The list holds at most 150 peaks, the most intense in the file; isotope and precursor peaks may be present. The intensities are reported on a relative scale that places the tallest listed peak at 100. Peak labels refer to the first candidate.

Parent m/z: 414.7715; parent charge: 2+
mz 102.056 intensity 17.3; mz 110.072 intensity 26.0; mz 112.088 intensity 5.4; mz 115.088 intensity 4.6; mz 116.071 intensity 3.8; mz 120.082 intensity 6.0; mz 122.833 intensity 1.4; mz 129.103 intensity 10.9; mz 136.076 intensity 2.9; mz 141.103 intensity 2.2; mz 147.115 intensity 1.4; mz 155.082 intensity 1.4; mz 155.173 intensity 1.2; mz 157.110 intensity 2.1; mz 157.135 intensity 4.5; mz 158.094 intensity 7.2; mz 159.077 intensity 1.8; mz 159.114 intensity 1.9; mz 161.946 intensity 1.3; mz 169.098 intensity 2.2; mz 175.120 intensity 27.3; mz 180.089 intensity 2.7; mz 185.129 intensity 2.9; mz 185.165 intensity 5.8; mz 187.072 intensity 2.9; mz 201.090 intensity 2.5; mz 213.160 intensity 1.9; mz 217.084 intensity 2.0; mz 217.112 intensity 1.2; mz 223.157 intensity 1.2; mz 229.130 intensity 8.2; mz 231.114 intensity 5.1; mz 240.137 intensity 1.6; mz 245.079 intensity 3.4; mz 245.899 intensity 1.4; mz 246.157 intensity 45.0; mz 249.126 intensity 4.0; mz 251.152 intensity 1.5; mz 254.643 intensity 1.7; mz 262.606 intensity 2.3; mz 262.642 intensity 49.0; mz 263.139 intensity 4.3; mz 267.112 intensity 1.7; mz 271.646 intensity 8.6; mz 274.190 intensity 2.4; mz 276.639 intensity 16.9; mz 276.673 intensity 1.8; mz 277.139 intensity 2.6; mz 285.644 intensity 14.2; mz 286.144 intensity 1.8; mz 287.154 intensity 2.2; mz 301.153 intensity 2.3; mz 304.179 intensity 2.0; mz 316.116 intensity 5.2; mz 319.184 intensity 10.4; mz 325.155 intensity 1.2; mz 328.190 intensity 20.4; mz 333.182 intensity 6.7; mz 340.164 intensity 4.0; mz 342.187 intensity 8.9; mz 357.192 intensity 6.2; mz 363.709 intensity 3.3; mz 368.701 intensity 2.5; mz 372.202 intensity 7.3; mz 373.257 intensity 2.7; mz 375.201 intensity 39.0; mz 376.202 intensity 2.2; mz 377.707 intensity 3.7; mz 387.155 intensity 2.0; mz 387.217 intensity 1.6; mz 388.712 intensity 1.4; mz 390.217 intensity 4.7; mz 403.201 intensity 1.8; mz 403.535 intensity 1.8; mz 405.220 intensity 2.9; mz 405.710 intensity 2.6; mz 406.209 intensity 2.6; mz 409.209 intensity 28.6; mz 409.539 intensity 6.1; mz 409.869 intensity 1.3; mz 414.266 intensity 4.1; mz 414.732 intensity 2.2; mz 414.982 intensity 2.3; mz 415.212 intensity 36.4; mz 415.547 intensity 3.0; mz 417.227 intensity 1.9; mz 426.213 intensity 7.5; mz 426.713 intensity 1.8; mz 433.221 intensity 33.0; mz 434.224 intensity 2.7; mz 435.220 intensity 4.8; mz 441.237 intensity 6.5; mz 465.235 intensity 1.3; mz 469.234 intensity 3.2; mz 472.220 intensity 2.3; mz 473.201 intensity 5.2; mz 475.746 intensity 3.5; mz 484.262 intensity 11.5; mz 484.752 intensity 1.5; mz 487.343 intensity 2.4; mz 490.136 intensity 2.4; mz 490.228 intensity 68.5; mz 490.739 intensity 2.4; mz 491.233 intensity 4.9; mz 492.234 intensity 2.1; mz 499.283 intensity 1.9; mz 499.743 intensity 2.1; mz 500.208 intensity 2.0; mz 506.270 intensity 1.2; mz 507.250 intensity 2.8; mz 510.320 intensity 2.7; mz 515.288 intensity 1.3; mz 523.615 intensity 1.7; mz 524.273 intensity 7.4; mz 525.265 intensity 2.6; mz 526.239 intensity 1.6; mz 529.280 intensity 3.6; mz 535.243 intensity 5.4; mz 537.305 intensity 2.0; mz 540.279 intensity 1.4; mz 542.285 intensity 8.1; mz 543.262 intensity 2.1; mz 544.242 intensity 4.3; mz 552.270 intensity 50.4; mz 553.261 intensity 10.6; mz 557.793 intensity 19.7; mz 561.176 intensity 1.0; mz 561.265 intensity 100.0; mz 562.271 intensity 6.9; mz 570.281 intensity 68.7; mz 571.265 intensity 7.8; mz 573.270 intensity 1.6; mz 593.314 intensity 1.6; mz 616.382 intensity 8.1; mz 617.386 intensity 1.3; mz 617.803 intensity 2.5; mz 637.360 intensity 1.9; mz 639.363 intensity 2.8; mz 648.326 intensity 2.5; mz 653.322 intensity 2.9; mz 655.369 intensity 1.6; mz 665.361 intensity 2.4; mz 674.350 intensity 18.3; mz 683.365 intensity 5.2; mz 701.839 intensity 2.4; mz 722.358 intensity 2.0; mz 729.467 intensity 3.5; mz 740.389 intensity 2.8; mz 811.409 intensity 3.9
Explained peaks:
- y1, 175.120
- y2, 274.190
- y3, 373.257
- y5, 616.382
- y6, 729.467
- b2, 213.160
- b3, 328.190
- y1-H2O, 157.110
- y1-NH3, 158.094
- a2, 185.165
- immonium R-NH3, 112.088
- y5 iso1, 617.386
Best hit: VIDKVVR [low]

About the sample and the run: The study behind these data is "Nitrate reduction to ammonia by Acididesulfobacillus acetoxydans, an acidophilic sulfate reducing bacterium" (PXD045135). Sample origin: Acididesulfobacillus acetoxydans. Experimental condition: strain: DSM 29876; material: cells; medium: anoxic basal medium with glycerol and yeast extract; time: mid-exponential phase; treatment: sulfate as electron acceptor (20 mM sulfate). Proteins were proteolysed with trypsin. Measured on Orbitrap Exploris 480 (HCD).